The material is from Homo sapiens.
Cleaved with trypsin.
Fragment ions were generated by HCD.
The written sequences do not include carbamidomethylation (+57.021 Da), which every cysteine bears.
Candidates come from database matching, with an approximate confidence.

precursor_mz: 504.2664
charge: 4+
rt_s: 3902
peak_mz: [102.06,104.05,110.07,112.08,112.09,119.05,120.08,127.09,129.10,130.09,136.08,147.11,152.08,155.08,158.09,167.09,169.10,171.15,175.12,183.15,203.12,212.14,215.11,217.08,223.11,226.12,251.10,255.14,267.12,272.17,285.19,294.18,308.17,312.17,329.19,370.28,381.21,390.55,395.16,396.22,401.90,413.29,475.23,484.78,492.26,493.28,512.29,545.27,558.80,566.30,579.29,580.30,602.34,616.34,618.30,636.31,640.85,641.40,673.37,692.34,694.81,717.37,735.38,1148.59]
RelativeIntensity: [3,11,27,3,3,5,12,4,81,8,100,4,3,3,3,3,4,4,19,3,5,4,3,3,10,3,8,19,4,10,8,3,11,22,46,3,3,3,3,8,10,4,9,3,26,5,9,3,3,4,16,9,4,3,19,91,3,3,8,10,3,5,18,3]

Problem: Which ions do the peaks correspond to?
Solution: 175.12 y1, 272.17 y2, 329.19 y3, 492.26 y4, 579.29 y5, 636.31 y6, 735.38 y7, 285.19 b3, 413.29 b4, 641.40 b6, 493.28 b9²⁺, 158.09 y1-NH3, 255.14 y2-NH3, 312.17 y3-NH3, 475.23 y4-NH3, 618.30 y6-H2O, 717.37 y7-H2O, 169.10 b2-NH3, 566.30 b10-NH3²⁺, 127.09 int GP-CO, 155.08 int GP, 217.08 int TD, 223.11 int SY-CO, 251.10 int SY, 104.05 M immonium, 112.09 R-NH3 immonium, 136.08 Y immonium

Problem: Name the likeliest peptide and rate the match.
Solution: KGVKIDKTDYMVGSYGPR, probability 99%

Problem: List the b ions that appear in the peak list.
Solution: b3, b4, b6 and b9.

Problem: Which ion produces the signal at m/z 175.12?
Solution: The signal at m/z 175.12 corresponds to y1, namely the last residue (R), charge 1+.

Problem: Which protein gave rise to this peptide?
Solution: Rho GDP-dissociation inhibitor 1 (ARHGDIA, P52565), residues 135 to 152.

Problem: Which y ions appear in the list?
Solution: y1, y2, y3, y4, y5, y6 and y7.